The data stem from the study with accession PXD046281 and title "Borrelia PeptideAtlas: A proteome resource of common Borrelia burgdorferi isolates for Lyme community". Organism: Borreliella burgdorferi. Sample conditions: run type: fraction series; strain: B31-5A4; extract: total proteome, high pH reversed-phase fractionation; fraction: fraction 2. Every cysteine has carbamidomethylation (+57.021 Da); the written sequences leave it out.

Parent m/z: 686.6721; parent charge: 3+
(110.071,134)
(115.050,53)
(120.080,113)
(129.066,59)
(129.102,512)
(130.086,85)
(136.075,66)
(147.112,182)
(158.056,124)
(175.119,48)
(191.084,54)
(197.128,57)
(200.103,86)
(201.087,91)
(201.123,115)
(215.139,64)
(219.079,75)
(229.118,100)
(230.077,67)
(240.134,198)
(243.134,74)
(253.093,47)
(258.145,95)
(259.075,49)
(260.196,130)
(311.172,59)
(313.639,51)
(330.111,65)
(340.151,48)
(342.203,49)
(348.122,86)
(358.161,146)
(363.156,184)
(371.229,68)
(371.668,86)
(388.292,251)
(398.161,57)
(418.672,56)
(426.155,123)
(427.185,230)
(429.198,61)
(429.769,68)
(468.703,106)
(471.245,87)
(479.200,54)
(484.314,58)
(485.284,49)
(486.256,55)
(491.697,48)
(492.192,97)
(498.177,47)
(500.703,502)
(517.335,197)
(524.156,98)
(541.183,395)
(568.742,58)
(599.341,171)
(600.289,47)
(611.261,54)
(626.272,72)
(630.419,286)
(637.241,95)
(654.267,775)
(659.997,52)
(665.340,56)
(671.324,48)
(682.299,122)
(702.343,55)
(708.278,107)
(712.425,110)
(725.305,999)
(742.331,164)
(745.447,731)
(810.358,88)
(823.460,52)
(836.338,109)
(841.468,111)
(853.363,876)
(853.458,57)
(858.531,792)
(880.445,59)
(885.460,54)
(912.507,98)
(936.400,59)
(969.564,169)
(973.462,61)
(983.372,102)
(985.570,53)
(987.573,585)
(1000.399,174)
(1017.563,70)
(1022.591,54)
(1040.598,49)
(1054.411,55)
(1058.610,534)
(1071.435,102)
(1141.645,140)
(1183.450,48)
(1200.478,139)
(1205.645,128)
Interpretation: [+42.0106]-N[+0.9840]MHDLAQM[+15.9949]AEIDLEKIK, high, 90%
Modifications: acetylation on the N-terminus, deamidation on N1 and oxidation on M8 | Error: +6.6 ppm | Measured neutral mass: 2056.994 Da
Explained peaks: 725.305 (b6) | 853.363 (b7) | 858.531 (y7) | 654.267 (b5) | 745.447 (y6) | 987.573 (y8) | 1058.610 (y9) | 129.102 (y1-H2O) | 500.703 (b8 2+) | 541.183 (b4) | 630.419 (y5) | 388.292 (y3) | 427.185 (b7 2+) | 240.134 (int EK-H2O) | 517.335 (y4) | 363.156 (b6 2+) | 147.112 (y1) | 1000.399 (b8) | 969.564 (y8-H2O) | 358.161 (int EID) | 1141.645 (y10-CH4SO) | 1200.478 (b10) | 110.071 (imm(H)) | 260.196 (y2) | 1205.645 (y10) | 426.155 (b3) | 201.123 (int DL-CO) | 836.338 (b7-NH3) | 708.278 (b6-NH3) | 1071.435 (b9) | 983.372 (b8-NH3) | 229.118 (int DL) | 524.156 (b4-NH3) | 492.192 (b8-NH3 2+) | 258.145 (int EK) | 637.241 (b5-NH3) | 201.087 (int AE) | 471.245 (int EIDL) | 200.103 (int AQ) | 348.122 (int M[+15.9949]AE) | 130.086 (y1-NH3) | 219.079 (int M[+15.9949]A) | 243.134 (int EI) | 371.229 (int LEK) | 429.769 (y7 2+) | 330.111 (int M[+15.9949]AE-H2O) | 215.139 (int EI-CO) | 429.198 (int AEID) | 936.400 (b8-CH4SO) | 484.314 (int LEKI) | 398.161 (a3) | 853.458 (y15-CH4SO 2+) | 665.340 (prec-CH4SO 3+) | 418.672 (b7-NH3 2+) | 1054.411 (b9-NH3) | 486.256 (int DLEK) | 885.460 (y15 2+) | 191.084 (int M[+15.9949]A-CO) | 1040.598 (y9-H2O) | 485.284 (y8-H2O 2+) | 342.203 (int IDL) | 1183.450 (b10-NH3) | 340.151 (int EID-H2O) | 491.697 (b8-H2O 2+) | 253.093 (int HD)